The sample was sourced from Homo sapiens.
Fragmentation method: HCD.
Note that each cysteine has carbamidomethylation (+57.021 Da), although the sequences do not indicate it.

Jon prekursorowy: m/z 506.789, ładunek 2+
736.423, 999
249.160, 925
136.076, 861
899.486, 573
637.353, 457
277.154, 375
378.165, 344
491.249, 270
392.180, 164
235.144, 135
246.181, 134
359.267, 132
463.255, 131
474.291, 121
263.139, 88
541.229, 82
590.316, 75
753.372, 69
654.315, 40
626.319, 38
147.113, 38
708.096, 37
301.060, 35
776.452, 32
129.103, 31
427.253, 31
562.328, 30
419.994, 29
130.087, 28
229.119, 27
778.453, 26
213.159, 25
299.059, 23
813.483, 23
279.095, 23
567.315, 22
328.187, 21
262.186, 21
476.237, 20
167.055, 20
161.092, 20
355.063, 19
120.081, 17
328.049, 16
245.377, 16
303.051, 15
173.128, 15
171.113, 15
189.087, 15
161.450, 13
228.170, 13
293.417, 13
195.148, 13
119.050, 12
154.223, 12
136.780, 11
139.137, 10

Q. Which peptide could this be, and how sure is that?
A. IYVYDLVK
Confidence in the match: confident

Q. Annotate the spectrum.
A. 129.103 (y(1)-H2O) | 130.087 (y(1)-NH3) | 136.076 (Y immonium) | 147.113 (y(1)) | 213.159 (int. LV) | 228.170 (y(2)-H2O) | 229.119 (int. DL) | 235.144 (int. YV-CO) | 246.181 (y(2)) | 249.160 (a(2)) | 263.139 (int. YV) | 277.154 (b(2)) | 279.095 (int. YD) | 328.187 (int. DLV) | 359.267 (y(3)) | 378.165 (int. VYD) | 392.180 (int. YDL) | 474.291 (y(4)) | 491.249 (int. VYDL) | 541.229 (int. YVYD) | 626.319 (a(5)) | 637.353 (y(5)) | 654.315 (b(5)) | 736.423 (y(6)) | 899.486 (y(7))

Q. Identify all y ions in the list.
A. y1, y2, y3, y4, y5, y6 and y7.

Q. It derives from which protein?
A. Spindlin-2A (SPIN2A, Q99865), residues 249 to 256; it is shared, with other genes numbering 3.